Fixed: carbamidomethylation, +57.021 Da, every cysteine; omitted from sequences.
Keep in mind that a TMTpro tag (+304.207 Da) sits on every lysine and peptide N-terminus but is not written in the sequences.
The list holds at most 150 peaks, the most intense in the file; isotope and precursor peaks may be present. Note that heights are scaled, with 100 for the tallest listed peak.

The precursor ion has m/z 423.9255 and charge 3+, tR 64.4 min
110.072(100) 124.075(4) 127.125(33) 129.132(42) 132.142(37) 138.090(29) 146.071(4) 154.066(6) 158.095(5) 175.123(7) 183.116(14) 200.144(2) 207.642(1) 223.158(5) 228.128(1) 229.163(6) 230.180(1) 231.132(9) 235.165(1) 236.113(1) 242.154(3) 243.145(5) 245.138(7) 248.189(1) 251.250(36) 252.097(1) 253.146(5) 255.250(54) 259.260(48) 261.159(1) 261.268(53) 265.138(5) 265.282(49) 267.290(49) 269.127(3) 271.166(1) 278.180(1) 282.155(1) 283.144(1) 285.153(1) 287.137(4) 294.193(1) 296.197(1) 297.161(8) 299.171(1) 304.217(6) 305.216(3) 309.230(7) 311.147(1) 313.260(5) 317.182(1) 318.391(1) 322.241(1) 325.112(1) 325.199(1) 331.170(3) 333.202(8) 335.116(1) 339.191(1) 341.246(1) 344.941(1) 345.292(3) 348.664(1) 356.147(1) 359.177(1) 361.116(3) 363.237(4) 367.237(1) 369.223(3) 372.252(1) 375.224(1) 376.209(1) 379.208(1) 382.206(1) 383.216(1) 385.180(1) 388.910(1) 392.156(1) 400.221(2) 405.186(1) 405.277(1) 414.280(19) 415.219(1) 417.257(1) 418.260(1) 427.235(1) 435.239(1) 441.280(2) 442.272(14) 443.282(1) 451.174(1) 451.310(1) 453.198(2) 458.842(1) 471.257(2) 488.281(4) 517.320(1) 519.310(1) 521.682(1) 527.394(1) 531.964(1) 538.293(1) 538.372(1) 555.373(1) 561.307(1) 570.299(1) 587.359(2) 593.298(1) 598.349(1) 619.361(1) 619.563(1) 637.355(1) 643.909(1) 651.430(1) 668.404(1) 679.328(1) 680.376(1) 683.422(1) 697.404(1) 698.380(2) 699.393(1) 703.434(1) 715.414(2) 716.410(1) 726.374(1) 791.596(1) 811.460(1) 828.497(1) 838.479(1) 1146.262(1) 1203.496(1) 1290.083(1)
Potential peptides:
  HIQVALER | 0.98
Modifications: only the fixed ones
Molecular formula: C50[13C]7H97N15[15N]2O15
Monoisotopic mass: 1268.7526 Da
Precursor error: +1.7 ppm
Backbone bonds with an ion: 4 of 7
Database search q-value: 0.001
Measured neutral mass: 1268.755 Da
Matched peaks: H immonium = 110.072, reporter = 127.125, reporter = 129.132, reporter = 132.142, y_1-NH3 = 158.095, b_2++ = 278.180, y_2-NH3 = 287.137, int QVA = 299.171, cleaved tag = 305.216, b_3-H2O++ = 333.202, y_3-NH3 = 400.221, a_1 = 414.280, b_1 = 442.272, y_4-NH3 = 471.257, y_4 = 488.281, y_5 = 587.359, b_3 = 683.422, y_6-H2O = 697.404, y_6-NH3 = 698.380, y_6 = 715.414, y_7-NH3 = 811.460, y_7 = 828.497

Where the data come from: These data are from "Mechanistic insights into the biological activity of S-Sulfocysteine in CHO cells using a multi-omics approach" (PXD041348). Biological source: Cricetulus griseus. The sample: run type: fraction series; strain: CHO-K1 GS; material: cells; extract: tryptic peptides, high pH reversed-phase fraction; fraction: fraction 2. The peptides result from digestion with trypsin. Which instrument? timsTOF Pro.